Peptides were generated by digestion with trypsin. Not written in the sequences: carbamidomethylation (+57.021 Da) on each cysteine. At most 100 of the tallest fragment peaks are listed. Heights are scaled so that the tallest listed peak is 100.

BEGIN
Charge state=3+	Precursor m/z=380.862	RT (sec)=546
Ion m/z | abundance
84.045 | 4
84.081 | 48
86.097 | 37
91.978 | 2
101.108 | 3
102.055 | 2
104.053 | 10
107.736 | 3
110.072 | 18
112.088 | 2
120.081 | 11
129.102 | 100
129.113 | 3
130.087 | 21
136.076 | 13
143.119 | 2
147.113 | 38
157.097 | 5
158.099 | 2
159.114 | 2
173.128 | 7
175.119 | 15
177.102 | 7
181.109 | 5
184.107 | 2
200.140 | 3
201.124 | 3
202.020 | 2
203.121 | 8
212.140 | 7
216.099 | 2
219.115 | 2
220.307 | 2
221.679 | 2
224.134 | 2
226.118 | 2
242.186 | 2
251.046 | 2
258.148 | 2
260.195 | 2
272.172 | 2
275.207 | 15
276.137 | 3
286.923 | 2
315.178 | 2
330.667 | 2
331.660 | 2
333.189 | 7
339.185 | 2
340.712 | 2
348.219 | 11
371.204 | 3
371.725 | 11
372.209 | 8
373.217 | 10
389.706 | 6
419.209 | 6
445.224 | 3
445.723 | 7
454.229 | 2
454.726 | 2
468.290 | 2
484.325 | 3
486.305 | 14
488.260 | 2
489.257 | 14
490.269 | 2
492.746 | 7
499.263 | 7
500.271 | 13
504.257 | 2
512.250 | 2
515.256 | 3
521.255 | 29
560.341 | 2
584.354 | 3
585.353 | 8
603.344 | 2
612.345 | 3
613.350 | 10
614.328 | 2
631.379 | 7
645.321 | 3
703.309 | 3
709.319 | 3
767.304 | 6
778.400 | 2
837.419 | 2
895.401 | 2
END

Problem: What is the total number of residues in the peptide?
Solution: 10 amino acid residues.

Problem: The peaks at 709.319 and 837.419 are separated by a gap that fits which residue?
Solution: Gap of 128.100 observed, consistent with residue mass 128.095 for lysine (K).

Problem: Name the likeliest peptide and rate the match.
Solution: VGFKM(+15.99)DGDKK
Conf.: 0.99

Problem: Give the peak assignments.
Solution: 147.113 -> y1 | 275.207 -> y2 | 224.134 -> y4++ | 709.319 -> y6 | 837.419 -> y7 | 419.209 -> y7++ | 492.746 -> y8++ | 521.255 -> y9++ | 157.097 -> b2 | 130.087 -> y1-NH3 | 645.321 -> y6-CH4SO | 489.257 -> y9-CH4SO++ | 512.250 -> y9-H2O++ | 129.102 -> a2 | 333.189 -> int GFK | 84.081 -> imm K-NH3 | 101.108 -> imm K | 104.053 -> imm M | 120.081 -> imm F

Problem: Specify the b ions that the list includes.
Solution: b2.

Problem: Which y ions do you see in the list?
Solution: y1, y2, y4, y6, y7, y8 and y9.

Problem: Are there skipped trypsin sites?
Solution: 2 missed, following K4 and K9.

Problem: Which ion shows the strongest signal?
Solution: The m/z 129.102 peak is a2, meaning the first 2 residues (VG), charge 1+, minus CO.